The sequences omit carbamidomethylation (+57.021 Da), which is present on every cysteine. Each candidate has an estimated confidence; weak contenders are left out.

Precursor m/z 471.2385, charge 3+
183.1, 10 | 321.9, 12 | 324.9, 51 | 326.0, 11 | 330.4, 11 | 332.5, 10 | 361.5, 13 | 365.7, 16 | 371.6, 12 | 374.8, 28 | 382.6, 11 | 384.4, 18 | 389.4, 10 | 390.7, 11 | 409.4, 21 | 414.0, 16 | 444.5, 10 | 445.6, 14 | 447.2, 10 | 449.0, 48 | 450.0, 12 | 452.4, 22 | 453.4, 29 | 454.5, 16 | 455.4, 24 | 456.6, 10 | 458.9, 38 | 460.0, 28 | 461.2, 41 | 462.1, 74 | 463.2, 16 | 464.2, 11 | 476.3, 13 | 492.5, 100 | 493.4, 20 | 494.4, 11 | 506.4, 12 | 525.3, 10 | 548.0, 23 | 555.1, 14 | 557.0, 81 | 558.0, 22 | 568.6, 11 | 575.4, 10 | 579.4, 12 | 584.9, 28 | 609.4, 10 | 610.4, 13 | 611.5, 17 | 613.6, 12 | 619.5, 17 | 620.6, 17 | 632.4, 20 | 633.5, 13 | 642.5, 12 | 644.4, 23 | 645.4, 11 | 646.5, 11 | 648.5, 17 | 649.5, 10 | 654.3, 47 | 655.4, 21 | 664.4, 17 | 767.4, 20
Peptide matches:
1) DKVYLEGLW(diox)EK (medium, 70%)
Observed mass: 1410.694 Da
Identified fragments: 374.8 = b6^2; 506.4 = b4; 584.9 = y9^2; 619.5 = b5; 664.4 = y5

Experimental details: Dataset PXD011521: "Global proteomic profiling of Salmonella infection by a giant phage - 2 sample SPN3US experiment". The study profiles the proteome of Salmonella enterica serovar Typhimurium cells infected with the giant phage SPN3US. It compares them with an uninfected culture at 20 minutes post infection. Each sample's gel lane was cut into six slices that were analysed separately. Cells pelleted and boiled in SDS buffer; SDS-PAGE with six gel slices per lane; TCEP reduction, iodoacetamide alkylation, trypsin digestion; label-free HPLC-ESI-MS/MS on an LTQ Orbitrap Velos Pro. The protease here was trypsin. The mass spectrometer was LTQ Orbitrap Velos. The fragment scans are low resolution (about ±0.5 m/z).